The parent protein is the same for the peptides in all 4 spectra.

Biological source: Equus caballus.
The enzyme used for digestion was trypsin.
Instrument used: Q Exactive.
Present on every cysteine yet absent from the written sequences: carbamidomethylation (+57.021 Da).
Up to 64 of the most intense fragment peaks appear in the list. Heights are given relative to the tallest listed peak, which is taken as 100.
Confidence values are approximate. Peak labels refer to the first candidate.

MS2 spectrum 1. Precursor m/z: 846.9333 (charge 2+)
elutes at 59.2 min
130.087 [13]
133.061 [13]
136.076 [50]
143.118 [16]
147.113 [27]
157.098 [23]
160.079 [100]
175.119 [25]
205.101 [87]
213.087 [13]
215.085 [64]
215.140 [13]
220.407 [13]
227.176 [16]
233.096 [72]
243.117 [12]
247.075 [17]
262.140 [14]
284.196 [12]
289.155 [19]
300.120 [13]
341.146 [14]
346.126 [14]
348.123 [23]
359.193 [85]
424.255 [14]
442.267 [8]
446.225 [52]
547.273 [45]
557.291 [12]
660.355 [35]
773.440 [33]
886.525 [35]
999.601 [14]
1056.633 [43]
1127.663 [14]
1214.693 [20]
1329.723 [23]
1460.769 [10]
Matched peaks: y1 = 147.113, y2 = 262.140, y3 = 359.193, y4 = 446.225, y5 = 547.273, y6 = 660.355, y7 = 773.440, y8 = 886.525, y9 = 999.601, y10 = 1056.633, y11 = 1127.663, y12 = 1214.693, y13 = 1329.723, y14 = 1460.769, b2 = 233.096, y1-NH3 = 130.087, b2-H2O = 215.085, b3-H2O = 346.126, a2 = 205.101, internal-PD = 213.087, internal-LT = 215.140, internal-LL = 227.176, internal-MD = 247.075, internal-GLL = 284.196, internal-SPD = 300.120, internal-TMD = 348.123
Suggested sequence: MTMDSAGLLLLTSPDK
Chance of being right: 99%
Alternatives: none found

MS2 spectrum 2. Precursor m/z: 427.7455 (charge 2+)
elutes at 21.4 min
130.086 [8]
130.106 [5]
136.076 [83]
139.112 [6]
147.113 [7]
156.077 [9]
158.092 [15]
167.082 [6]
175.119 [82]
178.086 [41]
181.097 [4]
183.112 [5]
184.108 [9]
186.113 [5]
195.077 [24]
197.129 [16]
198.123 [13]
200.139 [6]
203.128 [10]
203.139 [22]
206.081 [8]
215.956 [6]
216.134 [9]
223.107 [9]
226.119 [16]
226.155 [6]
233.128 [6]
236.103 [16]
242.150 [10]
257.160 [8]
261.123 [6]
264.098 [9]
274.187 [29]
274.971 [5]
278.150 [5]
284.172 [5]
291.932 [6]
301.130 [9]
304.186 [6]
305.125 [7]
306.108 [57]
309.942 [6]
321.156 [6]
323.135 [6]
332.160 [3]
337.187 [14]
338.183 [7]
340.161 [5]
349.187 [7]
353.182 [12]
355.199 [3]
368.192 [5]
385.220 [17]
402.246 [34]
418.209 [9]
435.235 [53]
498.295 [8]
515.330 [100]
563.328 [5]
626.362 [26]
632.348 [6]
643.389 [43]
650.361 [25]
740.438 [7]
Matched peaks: y1 = 175.119, y2 = 274.187, y3 = 402.246, y4 = 515.330, y5 = 643.389, y6 = 740.438, b3 = 340.161, y1-NH3 = 158.092, y2-NH3 = 257.160, y3-NH3 = 385.220, y5-NH3 = 626.362, b2-NH3 = 195.077, b3-NH3 = 323.135, b4-H2O = 435.235, a2 = 184.108, internal-PQ-CO = 198.123, internal-PQ = 226.119, internal-QL = 242.150
Suggested sequence: NPQLQVR
Chance of being right: 99%
Alternatives: none found

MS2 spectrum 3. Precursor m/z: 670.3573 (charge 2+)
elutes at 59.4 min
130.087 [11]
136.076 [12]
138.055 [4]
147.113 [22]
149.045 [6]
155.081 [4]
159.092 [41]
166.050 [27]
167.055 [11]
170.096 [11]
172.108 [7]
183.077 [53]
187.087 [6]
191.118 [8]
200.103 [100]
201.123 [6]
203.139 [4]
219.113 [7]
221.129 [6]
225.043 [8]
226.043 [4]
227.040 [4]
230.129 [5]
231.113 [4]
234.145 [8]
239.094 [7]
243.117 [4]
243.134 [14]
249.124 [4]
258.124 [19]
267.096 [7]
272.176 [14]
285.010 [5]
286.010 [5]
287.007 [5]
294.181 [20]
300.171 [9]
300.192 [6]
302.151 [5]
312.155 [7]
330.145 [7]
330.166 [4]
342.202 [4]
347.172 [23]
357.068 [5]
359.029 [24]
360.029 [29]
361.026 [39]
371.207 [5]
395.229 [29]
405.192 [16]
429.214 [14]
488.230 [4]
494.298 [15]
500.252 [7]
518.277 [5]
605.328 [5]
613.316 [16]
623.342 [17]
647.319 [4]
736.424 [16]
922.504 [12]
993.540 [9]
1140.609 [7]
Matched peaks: y1 = 147.113, y2 = 294.181, y3 = 395.229, y4 = 494.298, y5 = 623.342, y6 = 736.424, y7 = 922.504, y8 = 993.540, y9 = 1140.609, b2 = 200.103, b3 = 347.172, y1-NH3 = 130.087, y5-H2O = 605.328, b2-NH3 = 183.077, b3-NH3 = 330.145, a2 = 172.108, internal-FA-CO = 191.118, internal-VT = 201.123, internal-FA = 219.113, internal-TF-CO = 221.129, internal-AW-CO = 230.129, internal-TF-H2O = 231.113, internal-IE = 243.134, internal-TF = 249.124, internal-AW = 258.124, internal-WI-CO = 272.176, internal-WI = 300.171, internal-EVT-H2O = 312.155, internal-EVT = 330.166, internal-IEV = 342.202, internal-AWI = 371.207, internal-FAW = 405.192, internal-WIE = 429.214, internal-AWIE = 500.252, internal-FAWI = 518.277, Imm-W = 159.092
Suggested sequence: AQFAWIEVTFK
Chance of being right: 99%
Alternatives: none found

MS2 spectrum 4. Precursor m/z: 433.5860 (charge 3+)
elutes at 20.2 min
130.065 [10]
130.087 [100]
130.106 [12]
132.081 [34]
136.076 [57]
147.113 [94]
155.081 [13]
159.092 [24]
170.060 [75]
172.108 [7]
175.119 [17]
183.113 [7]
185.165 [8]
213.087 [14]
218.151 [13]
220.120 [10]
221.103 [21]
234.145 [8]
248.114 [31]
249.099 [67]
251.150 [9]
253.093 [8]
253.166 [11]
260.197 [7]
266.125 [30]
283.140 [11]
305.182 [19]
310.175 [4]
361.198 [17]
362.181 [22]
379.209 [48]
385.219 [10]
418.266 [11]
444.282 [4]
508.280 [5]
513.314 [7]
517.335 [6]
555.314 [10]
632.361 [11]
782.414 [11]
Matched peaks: y1 = 147.113, y2 = 218.151, y3 = 305.182, y4 = 418.266, y5 = 517.335, y6 = 632.361, b3 = 385.219, b4 = 513.314, b7 = 782.414, y1-NH3 = 130.087, b2-NH3 = 253.166
Suggested sequence: LRDKGPDVLSAK
Chance of being right: 99%
Alternatives: none found

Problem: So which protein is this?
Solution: Inter-alpha-trypsin inhibitor heavy chain 4 (ITIH4, A0A3Q2H3F6).

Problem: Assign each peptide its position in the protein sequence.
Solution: LRDKGPDVLSAK (573-584), AQFAWIEVTFK (832-842), NPQLQVR (843-849), MTMDSAGLLLLTSPDK (881-896).

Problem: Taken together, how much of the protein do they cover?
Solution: 46 of 984 residues; coverage 5%.